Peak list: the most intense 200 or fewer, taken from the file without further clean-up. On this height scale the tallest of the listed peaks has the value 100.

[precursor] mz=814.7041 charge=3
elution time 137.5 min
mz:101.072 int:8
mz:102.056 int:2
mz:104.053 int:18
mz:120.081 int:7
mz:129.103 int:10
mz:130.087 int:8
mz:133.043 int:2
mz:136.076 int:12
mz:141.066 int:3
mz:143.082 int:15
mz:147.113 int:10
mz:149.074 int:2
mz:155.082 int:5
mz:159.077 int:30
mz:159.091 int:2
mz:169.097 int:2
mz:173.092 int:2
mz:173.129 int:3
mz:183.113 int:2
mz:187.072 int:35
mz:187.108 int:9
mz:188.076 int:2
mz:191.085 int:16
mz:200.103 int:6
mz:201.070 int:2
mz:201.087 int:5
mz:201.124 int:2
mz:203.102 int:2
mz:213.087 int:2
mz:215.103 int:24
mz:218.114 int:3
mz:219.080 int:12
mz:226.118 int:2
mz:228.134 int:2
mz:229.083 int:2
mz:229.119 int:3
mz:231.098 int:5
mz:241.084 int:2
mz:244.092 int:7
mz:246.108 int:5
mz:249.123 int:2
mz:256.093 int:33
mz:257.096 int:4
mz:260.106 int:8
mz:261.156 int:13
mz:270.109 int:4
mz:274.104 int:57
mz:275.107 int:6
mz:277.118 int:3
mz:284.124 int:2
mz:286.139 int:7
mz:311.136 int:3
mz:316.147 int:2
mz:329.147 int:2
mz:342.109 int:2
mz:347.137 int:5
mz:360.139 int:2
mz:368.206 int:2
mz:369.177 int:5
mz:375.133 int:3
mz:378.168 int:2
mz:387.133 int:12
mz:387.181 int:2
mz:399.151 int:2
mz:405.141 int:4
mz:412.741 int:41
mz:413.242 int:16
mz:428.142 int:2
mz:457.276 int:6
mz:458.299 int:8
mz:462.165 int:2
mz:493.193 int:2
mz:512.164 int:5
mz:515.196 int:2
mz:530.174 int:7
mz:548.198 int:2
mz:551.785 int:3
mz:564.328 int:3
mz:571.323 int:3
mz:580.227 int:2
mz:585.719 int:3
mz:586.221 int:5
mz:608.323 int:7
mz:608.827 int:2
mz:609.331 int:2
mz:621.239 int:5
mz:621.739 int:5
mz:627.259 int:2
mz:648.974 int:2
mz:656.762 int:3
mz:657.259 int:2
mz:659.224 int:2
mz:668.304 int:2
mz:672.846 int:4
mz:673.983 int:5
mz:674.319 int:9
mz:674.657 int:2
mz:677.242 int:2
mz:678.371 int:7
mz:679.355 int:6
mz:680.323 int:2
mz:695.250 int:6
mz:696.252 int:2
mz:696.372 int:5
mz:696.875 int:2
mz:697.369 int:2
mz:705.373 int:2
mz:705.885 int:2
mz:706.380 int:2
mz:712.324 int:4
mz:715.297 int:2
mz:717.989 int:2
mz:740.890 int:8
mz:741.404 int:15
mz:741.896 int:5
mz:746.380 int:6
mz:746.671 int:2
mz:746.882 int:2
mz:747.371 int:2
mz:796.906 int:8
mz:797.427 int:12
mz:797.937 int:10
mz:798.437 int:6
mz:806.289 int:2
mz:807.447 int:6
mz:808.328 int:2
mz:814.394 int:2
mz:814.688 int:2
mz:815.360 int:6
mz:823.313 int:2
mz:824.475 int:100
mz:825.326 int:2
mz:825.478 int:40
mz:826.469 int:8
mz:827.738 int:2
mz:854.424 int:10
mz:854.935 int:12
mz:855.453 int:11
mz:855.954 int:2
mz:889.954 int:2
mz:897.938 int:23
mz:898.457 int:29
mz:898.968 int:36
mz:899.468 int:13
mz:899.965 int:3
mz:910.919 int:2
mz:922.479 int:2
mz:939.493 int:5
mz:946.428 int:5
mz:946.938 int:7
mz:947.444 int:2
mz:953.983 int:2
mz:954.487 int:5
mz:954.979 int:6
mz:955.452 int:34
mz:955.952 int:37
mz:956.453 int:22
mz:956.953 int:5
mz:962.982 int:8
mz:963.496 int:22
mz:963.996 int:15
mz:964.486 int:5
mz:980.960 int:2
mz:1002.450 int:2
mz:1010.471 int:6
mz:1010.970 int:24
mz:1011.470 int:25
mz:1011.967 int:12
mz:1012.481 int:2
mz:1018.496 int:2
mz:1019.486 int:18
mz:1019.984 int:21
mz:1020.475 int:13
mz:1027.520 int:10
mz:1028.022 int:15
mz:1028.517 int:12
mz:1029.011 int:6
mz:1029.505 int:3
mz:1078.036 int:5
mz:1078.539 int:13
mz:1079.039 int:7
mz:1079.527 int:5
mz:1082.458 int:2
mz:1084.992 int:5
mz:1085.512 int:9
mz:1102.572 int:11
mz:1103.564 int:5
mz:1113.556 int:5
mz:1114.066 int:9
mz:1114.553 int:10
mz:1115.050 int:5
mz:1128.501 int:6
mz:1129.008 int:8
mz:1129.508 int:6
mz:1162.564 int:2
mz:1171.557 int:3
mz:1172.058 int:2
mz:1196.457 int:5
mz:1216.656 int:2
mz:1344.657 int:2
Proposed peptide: DASMQDSDTFEIYDPRNPVNK (confident)
Monoisotopic mass: 2441.0805 Da | Error: +4.1 ppm | From protein: Spliceosome-associated protein CWC27 homolog (CWC27, Q6UX04) | Location: 435-455 | Protein's organism: Homo sapiens | Stretches of unproven order: D1-A2, P15-R16, P18-V19
Identified fragments: 101.072 is Q immonium, 102.056 is E immonium, 104.053 is M immonium, 120.081 is F immonium, 129.103 is y_1-H2O, 130.087 is y_1-NH3, 136.076 is Y immonium, 147.113 is y_1, 159.077 is a_2, 187.072 is b_2, 188.076 is b_2 M+1, 191.085 is internal SM-CO, 201.070 is internal SM-H2O, 213.087 is internal DP, 219.080 is internal SM, 244.092 is internal QD, 246.108 is a_3, 249.123 is internal TF, 256.093 is b_3-H2O, 257.096 is b_3-H2O M+1, 260.106 is internal MQ, 261.156 is y_2, 274.104 is b_3, 275.107 is b_3 M+1, 277.118 is internal FE, 347.137 is internal SMQ, 368.206 is internal PRN, 375.133 is internal MQD, 378.168 is internal TFE, 387.133 is b_4-H2O, 405.141 is b_4, 412.741 is y_7²⁺, 413.242 is y_7²⁺ M+1, 457.276 is y_4, 462.165 is internal SMQD, 493.193 is internal DTFE, 515.196 is b_5-H2O, 551.785 is y_9²⁺, 564.328 is internal PRNPV, 571.323 is y_5, 608.323 is y_10²⁺, 608.827 is y_10²⁺ M+1, 609.331 is y_10²⁺ M+2, 672.846 is y_11²⁺, 678.371 is internal PRNPVN, 746.380 is y_12²⁺, 746.882 is y_12²⁺ M+1, 796.906 is y_13²⁺, 807.447 is y_7-NH3, 824.475 is y_7, 825.478 is y_7 M+1, 854.424 is y_14²⁺, 897.938 is y_15²⁺, 922.479 is y_8-NH3, 939.493 is y_8, 946.428 is y_16-H2O²⁺, 946.938 is y_16-NH3²⁺, 947.444 is y_16-NH3²⁺ M+1, 955.452 is y_16²⁺, 955.952 is y_16²⁺ M+1, 956.453 is y_16²⁺ M+2, 956.953 is y_16²⁺ M+3, 1010.471 is y_17-H2O²⁺, 1010.970 is y_17-NH3²⁺, 1011.470 is y_17-NH3²⁺ M+1, 1011.967 is y_17-NH3²⁺ M+2, 1019.486 is y_17²⁺, 1019.984 is y_17²⁺ M+1, 1082.458 is b_19-H2O²⁺, 1084.992 is y_18²⁺, 1102.572 is y_9, 1128.501 is y_19²⁺, 1129.008 is y_19²⁺ M+1, 1129.508 is y_19²⁺ M+2

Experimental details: Sample from Homo sapiens. The sample: material: colorectal tissue, microdissected cells (FFPE); clinical group: adenoma. Digestion: trypsin. Fragmented using HCD.